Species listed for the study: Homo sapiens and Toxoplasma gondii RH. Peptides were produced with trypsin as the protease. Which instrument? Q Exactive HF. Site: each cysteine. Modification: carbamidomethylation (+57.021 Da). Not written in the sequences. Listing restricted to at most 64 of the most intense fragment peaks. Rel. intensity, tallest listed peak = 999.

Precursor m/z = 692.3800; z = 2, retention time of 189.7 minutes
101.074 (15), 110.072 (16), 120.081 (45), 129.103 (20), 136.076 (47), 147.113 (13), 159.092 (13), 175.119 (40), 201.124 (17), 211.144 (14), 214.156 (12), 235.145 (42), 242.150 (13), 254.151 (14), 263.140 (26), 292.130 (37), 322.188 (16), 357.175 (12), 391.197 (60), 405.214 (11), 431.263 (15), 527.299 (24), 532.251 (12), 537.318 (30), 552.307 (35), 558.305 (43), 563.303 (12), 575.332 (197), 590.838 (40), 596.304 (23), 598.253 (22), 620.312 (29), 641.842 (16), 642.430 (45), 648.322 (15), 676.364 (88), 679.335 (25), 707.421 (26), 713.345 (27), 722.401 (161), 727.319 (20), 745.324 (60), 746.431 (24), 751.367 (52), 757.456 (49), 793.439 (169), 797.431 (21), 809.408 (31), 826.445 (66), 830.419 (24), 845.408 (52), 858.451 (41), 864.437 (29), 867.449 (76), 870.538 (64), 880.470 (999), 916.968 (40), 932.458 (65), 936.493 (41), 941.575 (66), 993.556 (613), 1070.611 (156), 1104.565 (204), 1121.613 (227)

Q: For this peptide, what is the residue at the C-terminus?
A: Arginine, symbol R.

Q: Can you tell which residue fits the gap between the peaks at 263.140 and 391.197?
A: Observed difference: 128.057. Matching residue: glutamine (Q). Residue mass: 128.059.

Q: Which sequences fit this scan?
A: VYQISAFPGVFR (confidence 0.99)

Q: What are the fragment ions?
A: 175.119 -> y1, 322.188 -> y2, 575.332 -> y5, 722.401 -> y6, 793.439 -> y7, 880.470 -> y8, 993.556 -> y9, 1121.613 -> y10, 263.140 -> b2, 391.197 -> b3, 558.305 -> y5-NH3, 552.307 -> y10-H2O++, 235.145 -> a2, 201.124 -> IS internal, 214.156 -> QI-CO internal, 242.150 -> QI internal, 254.151 -> PGV internal, 292.130 -> YQ internal, 405.214 -> YQI internal, 120.081 -> F immonium, 136.076 -> Y immonium

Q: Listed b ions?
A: b2 and b3.

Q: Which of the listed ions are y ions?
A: y1, y2, y5, y6, y7, y8, y9 and y10.

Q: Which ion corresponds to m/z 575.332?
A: m/z 575.332: y5, the last 5 residues (PGVFR), charge 1+.